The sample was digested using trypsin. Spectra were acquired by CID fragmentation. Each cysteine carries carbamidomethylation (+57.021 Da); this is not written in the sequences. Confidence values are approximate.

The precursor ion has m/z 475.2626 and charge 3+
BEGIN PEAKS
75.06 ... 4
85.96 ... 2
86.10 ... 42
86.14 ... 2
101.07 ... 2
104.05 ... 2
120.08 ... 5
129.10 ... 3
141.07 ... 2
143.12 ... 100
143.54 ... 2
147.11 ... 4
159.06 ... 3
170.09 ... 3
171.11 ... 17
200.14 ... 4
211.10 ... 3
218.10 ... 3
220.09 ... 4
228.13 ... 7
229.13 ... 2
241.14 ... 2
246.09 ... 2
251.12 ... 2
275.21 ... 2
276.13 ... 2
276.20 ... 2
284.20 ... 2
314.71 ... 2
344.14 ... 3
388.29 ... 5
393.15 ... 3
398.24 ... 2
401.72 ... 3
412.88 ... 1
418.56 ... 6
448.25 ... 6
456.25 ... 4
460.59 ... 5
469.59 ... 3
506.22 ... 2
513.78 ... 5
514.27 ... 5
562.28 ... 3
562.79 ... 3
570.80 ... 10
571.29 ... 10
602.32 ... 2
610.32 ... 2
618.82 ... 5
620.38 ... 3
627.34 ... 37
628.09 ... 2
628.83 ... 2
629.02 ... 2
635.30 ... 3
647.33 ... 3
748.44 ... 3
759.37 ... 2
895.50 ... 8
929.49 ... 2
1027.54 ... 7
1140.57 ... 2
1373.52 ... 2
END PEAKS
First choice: GILNMFQMTIKK - 0.99
Mods: none
Formula: C64H110N16O16S2
Calculated mass: 1422.7727 Da
Matched intensity: 76%
Cleavages seen: 9 of 11
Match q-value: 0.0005
Measured neutral mass: 1422.766 Da
Order not shown by the fragments: G1-I2, M8-T9
Ion assignments:
ion	m/z
y1	147.11
y2	275.21
y3	388.29
y5	620.38
y6	748.44
y7	895.50
y7^2	448.25
y8^2	513.78
y9	1140.57
y9^2	570.80
y10^2	627.34
y10^3	418.56
b2	171.11
b3	284.20
b4	398.24
y1-H2O	129.10
y9-NH3^2	562.28
y10-NH3^2	618.82
a2	143.12
precursor-NH3^3	469.59
internal-LN-CO	200.14
internal-LN	228.13
internal-NM	246.09
imm. L/I	86.10
imm. Q	101.07
imm. M	104.05
imm. F	120.08
y8^2 M+1	514.27
y9-NH3^2 M+1	562.79